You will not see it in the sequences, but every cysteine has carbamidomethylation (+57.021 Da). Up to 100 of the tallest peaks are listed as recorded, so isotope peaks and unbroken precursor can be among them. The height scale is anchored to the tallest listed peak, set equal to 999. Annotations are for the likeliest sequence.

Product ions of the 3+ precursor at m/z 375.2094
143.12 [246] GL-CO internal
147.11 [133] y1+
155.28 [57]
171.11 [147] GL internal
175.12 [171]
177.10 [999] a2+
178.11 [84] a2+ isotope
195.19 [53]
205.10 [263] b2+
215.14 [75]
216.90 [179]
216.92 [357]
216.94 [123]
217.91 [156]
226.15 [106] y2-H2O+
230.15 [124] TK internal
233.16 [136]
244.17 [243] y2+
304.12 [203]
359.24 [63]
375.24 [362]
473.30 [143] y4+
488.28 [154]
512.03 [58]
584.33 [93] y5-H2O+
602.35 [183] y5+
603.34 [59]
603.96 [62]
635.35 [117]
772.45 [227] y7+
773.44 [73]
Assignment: GFFGLETKPK - almost certain
Mods: none; Formula: C54H82N12O14; Calculated monoisotopic mass: 1122.6073 Da; Mass error: -0.9 ppm; Matched intensity: 55%; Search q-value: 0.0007; Protein: KIAA0513 (KIAA0513, A0A3Q1MHA5); Species: Bos taurus; Neutral mass: 1122.606 Da; Order not shown by the fragments: G1-F2, G4-L5, T7-K8

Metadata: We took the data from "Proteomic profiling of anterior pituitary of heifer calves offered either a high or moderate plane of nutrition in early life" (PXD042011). Sample from Bos taurus. Experimental condition: material: anterior pituitary; time: 21 weeks of age. The peptides come from proteins digested with trypsin. For these measurements the instrument was Q Exactive HF and fragmentation was done by HCD.